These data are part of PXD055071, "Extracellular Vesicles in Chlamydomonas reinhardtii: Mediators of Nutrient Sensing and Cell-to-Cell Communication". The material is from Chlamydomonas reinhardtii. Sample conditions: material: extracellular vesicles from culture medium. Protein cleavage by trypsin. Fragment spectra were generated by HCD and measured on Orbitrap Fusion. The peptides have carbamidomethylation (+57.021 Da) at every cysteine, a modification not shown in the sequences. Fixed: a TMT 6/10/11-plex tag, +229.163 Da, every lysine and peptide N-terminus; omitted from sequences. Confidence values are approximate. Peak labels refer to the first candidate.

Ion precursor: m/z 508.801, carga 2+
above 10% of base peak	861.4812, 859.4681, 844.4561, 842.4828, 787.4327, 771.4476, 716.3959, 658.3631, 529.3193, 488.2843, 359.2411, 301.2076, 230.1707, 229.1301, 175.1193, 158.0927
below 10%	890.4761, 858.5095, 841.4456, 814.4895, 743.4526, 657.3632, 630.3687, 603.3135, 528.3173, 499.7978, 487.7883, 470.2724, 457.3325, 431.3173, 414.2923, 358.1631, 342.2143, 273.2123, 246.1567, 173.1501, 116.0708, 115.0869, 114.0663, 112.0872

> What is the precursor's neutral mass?
In daltons, 1015.587, from (m/z − 1.00728) × 2.

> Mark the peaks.
175.1193 is y1, 246.1567 is y2, 359.2411 is y3, 488.2843 is y4, 603.3135 is y5, 716.3959 is y6, 301.2076 is b1, 414.2923 is b2, 529.3193 is b3, 658.3631 is b4, 771.4476 is b5, 842.4828 is b6, 158.0927 is y1-NH3, 229.1301 is y2-NH3, 342.2143 is y3-NH3, 470.2724 is y4-H2O, 273.2123 is a1, 630.3687 is a4, 743.4526 is a5, 814.4895 is a6, 499.7978 is precursor-H2O^2, 358.1631 is LDE internal, 112.0872 is R-NH3 immonium, 230.1707 is cleaved tag

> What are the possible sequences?
ALDELAR
How sure: secure

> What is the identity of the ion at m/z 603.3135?
m/z 603.3135 is assigned as y5, that is, the last 5 residues (DELAR), charge 1+.

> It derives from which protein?
1,3-beta-glucan synthase (CHLRE_13g574900v5, A0A2K3CZX6), residues 2732 to 2738.

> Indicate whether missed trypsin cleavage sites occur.
None were missed.